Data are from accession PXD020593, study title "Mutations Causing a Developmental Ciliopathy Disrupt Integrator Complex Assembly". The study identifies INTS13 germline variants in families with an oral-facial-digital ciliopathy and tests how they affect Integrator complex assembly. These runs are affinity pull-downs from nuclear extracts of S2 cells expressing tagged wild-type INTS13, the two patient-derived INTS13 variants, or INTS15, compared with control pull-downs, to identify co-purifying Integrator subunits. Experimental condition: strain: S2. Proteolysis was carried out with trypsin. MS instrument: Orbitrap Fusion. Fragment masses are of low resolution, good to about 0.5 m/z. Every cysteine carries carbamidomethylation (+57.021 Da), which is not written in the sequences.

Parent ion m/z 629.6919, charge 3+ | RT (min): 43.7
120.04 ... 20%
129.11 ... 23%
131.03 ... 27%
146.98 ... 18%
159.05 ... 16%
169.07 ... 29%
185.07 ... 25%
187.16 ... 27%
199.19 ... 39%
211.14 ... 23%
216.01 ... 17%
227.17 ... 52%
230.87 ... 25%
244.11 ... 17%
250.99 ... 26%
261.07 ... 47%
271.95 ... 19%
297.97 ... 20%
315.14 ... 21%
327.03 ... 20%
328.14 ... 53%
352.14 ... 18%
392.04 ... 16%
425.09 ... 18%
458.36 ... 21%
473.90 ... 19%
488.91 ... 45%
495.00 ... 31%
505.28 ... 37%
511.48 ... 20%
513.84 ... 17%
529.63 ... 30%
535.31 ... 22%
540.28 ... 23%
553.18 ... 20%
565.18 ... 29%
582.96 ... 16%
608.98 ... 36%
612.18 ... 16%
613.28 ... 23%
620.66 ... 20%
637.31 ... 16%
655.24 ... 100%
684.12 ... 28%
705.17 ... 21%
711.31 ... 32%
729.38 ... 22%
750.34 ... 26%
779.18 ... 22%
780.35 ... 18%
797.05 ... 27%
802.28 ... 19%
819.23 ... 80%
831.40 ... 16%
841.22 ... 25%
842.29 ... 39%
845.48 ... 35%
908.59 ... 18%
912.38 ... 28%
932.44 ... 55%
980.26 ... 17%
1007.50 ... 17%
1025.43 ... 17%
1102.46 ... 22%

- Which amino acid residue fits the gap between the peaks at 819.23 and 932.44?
  Gap: 113.21 | Match: leucine or isoleucine (L/I) | Residue mass: 113.08

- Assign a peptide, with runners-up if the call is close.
  1. SAITEGLIGILSQVLMNK, 99%

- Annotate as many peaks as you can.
  146.98,y1
261.07,y2
392.04,y3
505.28,y4
819.23,y7
932.44,y8
1102.46,y10
159.05,b2
271.95,b3
842.29,b9
129.11,y1-H2O
802.28,y7-NH3
131.03,a2 or y2 2+
244.11,a3 or y2-NH3